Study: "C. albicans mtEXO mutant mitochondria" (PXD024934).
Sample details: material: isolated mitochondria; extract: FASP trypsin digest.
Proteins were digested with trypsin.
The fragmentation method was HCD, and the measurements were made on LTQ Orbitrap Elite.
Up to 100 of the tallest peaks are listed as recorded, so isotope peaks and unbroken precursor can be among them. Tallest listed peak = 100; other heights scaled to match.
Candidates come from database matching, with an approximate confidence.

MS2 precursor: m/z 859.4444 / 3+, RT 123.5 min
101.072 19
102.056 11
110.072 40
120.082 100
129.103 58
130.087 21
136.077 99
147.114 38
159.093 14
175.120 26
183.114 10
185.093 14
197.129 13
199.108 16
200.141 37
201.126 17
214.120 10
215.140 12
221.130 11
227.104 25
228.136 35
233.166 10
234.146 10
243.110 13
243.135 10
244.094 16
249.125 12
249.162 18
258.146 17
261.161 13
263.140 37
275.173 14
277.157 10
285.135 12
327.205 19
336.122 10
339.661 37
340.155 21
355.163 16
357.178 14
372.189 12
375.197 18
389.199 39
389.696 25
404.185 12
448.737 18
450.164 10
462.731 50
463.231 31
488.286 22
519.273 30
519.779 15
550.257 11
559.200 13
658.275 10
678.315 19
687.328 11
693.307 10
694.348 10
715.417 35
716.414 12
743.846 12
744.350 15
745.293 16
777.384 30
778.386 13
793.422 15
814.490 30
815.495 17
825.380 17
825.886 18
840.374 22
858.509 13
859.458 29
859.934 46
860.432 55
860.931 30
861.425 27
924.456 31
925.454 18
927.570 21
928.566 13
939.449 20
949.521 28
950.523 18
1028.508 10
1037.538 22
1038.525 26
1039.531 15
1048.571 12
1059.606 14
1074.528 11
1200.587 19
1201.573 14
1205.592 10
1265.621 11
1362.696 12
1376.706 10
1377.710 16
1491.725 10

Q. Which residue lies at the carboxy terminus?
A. Residue: lysine (K).

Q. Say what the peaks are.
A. y1 +K at 147.11, y2 +Q at 275.17, y4 +VN at 488.29, y6 +NL at 715.42, y7 +V at 814.49, y8 +L at 927.57, b2 +HF at 285.14, b4 +HQ at 550.26, b5 +Q at 678.32, b5++ at 339.66, b6 +V at 777.38, b6++ at 389.20, b7 +F at 924.46, b7++ at 462.73, b8 +L at 1037.54, b8++ at 519.27, b12++ at 743.85, b13++ +Y at 825.38, y1-H2O at 129.10, y1-NH3 at 130.09, y2-NH3 at 258.15, y3-NH3 at 372.19, b3-H2O at 404.19, internal QV-CO at 200.14, internal VN at 214.12, internal QV at 228.14, internal FL-CO at 233.17, internal NQ at 243.11, internal LY-CO at 249.16, internal FL at 261.16, internal LY at 277.16, internal LVN at 327.21, internal YGD at 336.12, internal YGDN at 450.16, imm. Q at 101.07, imm. H at 110.07, imm. F at 120.08, imm. Y at 136.08, b7++ iso1 at 463.23, b8++ iso1 at 519.78, y6 iso1 at 716.41, b12++ iso1 at 744.35, b6 iso1 at 778.39, y7 iso1 at 815.50, b13++ iso1 at 825.89, b7 iso1 at 925.45, y8 iso1 at 928.57

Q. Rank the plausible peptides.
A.
1. HFHQQVFLYGDNYLVNLVNQK: very high, 99%

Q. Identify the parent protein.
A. Phosphatidylinositol-3-phosphatase (SAC1, A0A1D8PEV5), residues 280 to 300.

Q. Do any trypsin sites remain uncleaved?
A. No site was missed.

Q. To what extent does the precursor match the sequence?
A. Taking 859.4397 as the calculated m/z, the error equals +5.5 ppm.